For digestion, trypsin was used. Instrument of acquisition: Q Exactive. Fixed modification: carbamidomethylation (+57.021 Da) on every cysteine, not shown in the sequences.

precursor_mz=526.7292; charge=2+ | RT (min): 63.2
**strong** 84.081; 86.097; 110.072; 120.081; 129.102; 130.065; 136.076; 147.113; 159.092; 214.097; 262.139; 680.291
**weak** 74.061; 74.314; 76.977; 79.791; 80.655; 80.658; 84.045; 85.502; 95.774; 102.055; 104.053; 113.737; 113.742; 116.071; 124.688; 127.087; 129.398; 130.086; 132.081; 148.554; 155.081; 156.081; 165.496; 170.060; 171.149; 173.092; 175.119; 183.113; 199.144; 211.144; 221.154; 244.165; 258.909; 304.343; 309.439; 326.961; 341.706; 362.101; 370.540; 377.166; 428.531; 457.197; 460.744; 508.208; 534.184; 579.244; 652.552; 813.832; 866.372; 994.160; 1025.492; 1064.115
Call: WWTAMDDK
How sure: 99%
Also possible: none found
Share of listed intensity explained: 36% | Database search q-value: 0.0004 | Measured neutral mass: 1051.444 Da | Order taken from the database: none
Annotated peaks: 147.11 -> y1 | 262.14 -> y2 | 377.17 -> y3 | 508.21 -> y4 | 579.24 -> y5 | 680.29 -> y6 | 866.37 -> y7 | 129.10 -> y1-H2O | 130.09 -> y1-NH3 | 362.10 -> int. MDD | 74.06 -> imm(T) | 84.08 -> imm(K-NH3) | 104.05 -> imm(M) | 159.09 -> imm(W)